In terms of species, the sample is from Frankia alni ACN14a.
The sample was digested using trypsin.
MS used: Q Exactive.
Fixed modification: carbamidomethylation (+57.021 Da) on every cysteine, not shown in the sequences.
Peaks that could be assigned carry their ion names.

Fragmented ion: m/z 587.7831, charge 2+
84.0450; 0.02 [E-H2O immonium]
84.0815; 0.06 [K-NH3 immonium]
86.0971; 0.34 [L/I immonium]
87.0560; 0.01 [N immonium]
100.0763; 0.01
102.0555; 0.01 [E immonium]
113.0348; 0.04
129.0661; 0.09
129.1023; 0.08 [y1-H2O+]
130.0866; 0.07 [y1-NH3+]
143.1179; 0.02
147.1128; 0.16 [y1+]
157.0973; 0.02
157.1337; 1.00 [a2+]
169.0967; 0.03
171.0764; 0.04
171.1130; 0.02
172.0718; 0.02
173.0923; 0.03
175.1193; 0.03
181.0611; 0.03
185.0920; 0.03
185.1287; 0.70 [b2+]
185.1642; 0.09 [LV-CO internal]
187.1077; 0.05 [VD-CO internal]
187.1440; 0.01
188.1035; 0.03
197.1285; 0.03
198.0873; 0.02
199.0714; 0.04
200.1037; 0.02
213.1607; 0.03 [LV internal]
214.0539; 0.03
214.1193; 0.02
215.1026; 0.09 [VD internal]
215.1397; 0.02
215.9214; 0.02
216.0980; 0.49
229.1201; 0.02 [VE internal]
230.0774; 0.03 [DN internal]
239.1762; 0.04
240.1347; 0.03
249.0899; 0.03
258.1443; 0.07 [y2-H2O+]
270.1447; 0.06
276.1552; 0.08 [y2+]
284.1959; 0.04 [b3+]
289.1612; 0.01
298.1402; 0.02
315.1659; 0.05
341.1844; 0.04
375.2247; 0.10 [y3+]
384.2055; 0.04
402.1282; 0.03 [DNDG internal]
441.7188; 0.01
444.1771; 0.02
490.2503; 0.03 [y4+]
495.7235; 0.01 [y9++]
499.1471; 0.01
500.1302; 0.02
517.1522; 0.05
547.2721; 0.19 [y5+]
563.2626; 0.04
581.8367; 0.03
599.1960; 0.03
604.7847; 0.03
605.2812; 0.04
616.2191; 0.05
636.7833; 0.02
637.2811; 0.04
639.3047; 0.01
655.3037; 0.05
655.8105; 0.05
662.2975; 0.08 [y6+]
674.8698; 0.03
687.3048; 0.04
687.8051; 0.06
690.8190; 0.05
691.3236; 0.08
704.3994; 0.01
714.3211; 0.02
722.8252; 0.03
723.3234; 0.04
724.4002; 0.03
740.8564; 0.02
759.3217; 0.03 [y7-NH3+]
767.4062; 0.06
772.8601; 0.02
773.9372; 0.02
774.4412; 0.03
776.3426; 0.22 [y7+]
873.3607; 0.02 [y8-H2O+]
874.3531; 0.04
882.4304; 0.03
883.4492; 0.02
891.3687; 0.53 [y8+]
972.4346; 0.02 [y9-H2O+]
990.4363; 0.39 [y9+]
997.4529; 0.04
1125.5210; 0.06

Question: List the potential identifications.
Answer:
1. ALVDNDGDVEK 99%
Probably co-isolated: TNVATM[Oxidation]GADDFRSTEK, charge 3, m/z 586.94; its peaks: b2+ 216.10, b3+ 315.17, y6+ 767.41, y7+ 882.43, y8+ 997.45, y10+ 1125.52